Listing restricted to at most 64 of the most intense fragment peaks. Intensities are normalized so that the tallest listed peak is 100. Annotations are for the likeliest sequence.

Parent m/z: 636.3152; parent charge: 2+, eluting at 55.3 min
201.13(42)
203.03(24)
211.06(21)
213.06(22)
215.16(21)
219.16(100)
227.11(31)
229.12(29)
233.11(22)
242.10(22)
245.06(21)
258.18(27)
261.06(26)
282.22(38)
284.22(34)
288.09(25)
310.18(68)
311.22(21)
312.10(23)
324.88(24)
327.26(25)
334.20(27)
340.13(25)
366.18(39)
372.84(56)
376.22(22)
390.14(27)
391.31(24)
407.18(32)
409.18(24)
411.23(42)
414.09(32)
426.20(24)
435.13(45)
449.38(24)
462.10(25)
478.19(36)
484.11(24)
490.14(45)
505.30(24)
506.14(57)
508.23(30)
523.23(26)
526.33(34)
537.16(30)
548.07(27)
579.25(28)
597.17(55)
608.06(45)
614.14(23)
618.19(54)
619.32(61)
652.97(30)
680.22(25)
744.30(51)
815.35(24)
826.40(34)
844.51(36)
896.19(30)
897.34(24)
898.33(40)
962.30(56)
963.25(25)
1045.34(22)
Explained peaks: 219.16 = y2 +AE, 366.18 = y3 +M(ox), 652.97 = y6 +TDA, 962.30 = y9 +PVL, 211.06 = b2 +(pyro)-QV, 310.18 = b3 +V, 407.18 = b4 +P, 506.14 = b5 +V, 619.32 = b6 +L, 390.14 = b4-NH3, 282.22 = a3, 963.25 = y9 iso1
Putative peptide: (pyro)-QVVPVLTDAM(ox)AE - firm
Formula: C55H90N12O20S | Calculated monoisotopic mass: 1270.6115 Da | Matched intensity: 26% | Backbone bonds with an ion: 7 of 11 | From protein: Manganese-dependent inorganic pyrophosphatase (ppaC, P37487) | Position in protein: 298-309 | Protein's organism: Bacillus subtilis

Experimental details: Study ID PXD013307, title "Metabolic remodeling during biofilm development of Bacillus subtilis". Sample source (organism): Bacillus subtilis subsp. subtilis NCIB 3610 = ATCC 6051 = DSM 10. Conditions of this sample: strain: NCIB 3610; material: pellicle biofilm cells; time: 32 h. The digest was prepared with trypsin. Fragmented by HCD. Fragment tolerance: 0.5 m/z.